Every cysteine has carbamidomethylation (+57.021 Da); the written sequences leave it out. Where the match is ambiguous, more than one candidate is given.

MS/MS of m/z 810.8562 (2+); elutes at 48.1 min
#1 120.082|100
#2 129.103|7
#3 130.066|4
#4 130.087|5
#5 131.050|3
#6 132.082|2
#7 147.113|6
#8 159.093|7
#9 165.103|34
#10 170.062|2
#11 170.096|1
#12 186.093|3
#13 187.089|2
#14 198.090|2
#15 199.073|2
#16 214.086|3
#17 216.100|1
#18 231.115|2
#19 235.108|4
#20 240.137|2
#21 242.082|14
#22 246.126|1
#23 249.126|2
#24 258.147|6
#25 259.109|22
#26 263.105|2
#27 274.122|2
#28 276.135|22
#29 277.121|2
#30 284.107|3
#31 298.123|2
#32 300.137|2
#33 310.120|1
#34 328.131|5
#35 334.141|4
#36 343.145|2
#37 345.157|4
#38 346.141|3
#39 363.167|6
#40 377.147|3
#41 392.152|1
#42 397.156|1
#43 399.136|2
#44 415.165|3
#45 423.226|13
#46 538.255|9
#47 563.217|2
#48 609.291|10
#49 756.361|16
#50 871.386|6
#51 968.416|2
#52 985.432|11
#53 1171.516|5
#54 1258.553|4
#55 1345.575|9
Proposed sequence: FQSSWNDFADFEK
Assignment confidence: secure, 99%
Mods: none | Elemental formula: C75H97N17O24 | Monoisotopic mass: 1619.6892 Da | Precursor error: +5.3 ppm | Explained intensity: 73% | Protein: Polyunsaturated fatty acid 5-lipoxygenase (ALOX5, P09917) | Position in protein: 198-210 | Stretches of unproven order: F1-Q2, F11-E12
Fragment assignments:
  120.08 Imm-F
  276.14 b2
  259.11 b2-NH3
  756.36 y6
  423.23 y3
  985.43 y8
  609.29 y5
  538.26 y4
  159.09 Imm-W
  129.10 y1-H2O
  871.39 y7
  258.15 y2-H2O
  363.17 b3
  147.11 y1
  130.09 y1-NH3
  1171.52 y9
  1258.55 y10
  235.11 int DF-CO
  334.14 int DFA
  345.16 b3-H2O
  377.15 int NDF
  346.14 b3-NH3
  277.12 int FE
  968.42 y8-NH3
  263.11 int DF
  198.09 int QS-H2O
  274.12 int SW
  249.13 int FE-CO
  216.10 int QS
  246.13 int SW-CO

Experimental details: organism=Homo sapiens. Peptide fragmentation: HCD.